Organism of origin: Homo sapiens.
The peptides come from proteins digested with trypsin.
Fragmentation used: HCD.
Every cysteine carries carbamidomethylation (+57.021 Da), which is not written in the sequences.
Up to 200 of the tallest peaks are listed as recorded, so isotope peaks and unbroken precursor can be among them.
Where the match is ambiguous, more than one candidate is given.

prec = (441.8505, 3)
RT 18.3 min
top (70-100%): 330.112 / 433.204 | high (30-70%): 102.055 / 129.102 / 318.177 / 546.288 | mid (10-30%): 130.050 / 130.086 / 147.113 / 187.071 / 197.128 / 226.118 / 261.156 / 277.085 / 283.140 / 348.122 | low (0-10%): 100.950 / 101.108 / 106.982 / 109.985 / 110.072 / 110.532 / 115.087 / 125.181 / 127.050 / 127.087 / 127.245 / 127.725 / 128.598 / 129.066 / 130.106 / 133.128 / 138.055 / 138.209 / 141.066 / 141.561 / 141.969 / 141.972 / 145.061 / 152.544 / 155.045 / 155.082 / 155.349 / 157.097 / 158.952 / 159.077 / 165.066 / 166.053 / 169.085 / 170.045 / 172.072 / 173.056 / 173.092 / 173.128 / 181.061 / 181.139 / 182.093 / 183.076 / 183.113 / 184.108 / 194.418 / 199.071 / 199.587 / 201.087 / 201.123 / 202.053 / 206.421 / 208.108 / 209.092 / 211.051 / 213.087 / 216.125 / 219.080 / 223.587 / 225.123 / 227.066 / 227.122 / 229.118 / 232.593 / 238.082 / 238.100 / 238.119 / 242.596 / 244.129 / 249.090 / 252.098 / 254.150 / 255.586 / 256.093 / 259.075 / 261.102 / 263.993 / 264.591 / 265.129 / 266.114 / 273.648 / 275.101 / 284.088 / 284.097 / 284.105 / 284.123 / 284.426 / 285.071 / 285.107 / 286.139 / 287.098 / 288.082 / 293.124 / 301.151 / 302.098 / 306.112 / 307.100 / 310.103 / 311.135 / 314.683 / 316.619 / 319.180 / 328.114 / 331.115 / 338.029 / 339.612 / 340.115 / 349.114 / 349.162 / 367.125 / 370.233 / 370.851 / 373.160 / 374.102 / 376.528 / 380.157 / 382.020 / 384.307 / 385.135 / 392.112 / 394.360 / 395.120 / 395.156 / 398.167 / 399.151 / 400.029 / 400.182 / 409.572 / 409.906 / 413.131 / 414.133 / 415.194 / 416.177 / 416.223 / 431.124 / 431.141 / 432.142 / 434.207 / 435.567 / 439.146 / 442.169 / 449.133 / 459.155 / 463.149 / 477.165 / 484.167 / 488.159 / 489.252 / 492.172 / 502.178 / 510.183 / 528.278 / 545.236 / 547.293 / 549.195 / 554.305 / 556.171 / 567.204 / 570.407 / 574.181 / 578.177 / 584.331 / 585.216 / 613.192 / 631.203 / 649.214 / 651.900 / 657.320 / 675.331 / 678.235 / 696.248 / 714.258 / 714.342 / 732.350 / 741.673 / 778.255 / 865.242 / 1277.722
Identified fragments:
- y4, 433.204
- b3-H2O, 330.112
- y1-H2O, 129.102
- y3, 318.177
- y5, 546.288
- a1, 102.055
- y1, 147.113
- int(M[Oxidation]E), 277.085
- y1-NH3, 130.086
- b3, 348.122
- int(GE), 187.071
- y2, 261.156
- y4 M+1, 434.207
- b4-H2O, 459.155
- int(DG), 173.056
- int(M[Oxidation]ED), 392.112
- y4-H2O, 415.194
- y4-NH3, 416.177
- int(ID), 229.118
- y2-NH3, 244.129
- y5 M+1, 547.293
- y3 M+1, 319.180
- b5-H2O, 574.181
- int(EDG-H2O), 284.088
- y3-NH3, 301.151
- b6-CH4SO, 585.216
- y6-H2O, 657.320
- b3-H2O M+1, 331.115
- int(GN), 172.072
- int(ID-CO), 201.123
- b6, 649.214
- int(M[Oxidation]E-H2O), 259.075
- int(M[Oxidation]ED-H2O), 374.102
- int(DGN), 287.098
- int(EDG), 302.098
- b7-CH4SO, 714.258
- int(DG-CO), 145.061
- y5-H2O, 528.278
- b6-H2O, 631.203
- int(M[Oxidation]EDG), 449.133
- int(AM[Oxidation]), 219.080
- b2-H2O, 183.076
- b2, 201.087
- b3-CH4SO, 284.123
- a2, 173.092
- int(M[Oxidation]E-CO), 249.090
- y5(2+), 273.648
- int(IDGN), 400.182
- int(IDG), 286.139
- y7-H2O, 714.342
- int(GE-CO), 159.077
- y7, 732.350
- int(EDGE), 431.141
- y1-H2O M+1, 130.106
- b4, 477.165
- int(AM[Oxidation]ED), 463.149
- y6, 675.331
- K immonium, 101.108
- b7, 778.255
Potential peptides:
1. EAM[Oxidation]EDGEIDGNK 99%
PTMs: oxidation on M3; Molecular formula: C51H82N14O25S; Calculated mass: 1322.5296 Da; Error: +0.0 ppm; Share of listed intensity explained: 66%; Cleavages seen: 10 of 11; Protein: Nucleolin (NCL, P19338); Taxon: Homo sapiens; Stretches of unproven order: E1-A2